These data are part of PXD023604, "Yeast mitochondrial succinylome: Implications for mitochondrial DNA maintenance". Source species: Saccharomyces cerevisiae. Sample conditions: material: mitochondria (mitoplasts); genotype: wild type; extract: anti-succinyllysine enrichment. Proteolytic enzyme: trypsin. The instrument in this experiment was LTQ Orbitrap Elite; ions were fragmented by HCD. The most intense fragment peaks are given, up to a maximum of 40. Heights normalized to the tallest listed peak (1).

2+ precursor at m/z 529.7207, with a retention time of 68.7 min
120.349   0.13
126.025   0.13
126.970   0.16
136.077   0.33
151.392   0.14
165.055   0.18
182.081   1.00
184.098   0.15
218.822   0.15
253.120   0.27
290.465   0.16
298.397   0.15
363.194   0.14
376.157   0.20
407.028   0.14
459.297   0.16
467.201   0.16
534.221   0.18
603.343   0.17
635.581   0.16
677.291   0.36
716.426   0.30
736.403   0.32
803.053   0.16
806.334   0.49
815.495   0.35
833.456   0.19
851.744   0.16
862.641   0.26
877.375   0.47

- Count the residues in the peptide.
  Residues: 8.

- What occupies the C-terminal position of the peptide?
  Tyrosine, symbol Y.

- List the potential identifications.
  - M[+15.9949]K[+100.0160]ETAEAY	90%

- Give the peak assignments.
  y1 (182.081) | b6 (806.334) | b7 (877.375) | b5 (677.291) | immonium Y (136.077) | y2 (253.120) | b2 (376.157)

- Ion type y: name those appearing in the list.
  y1 and y2.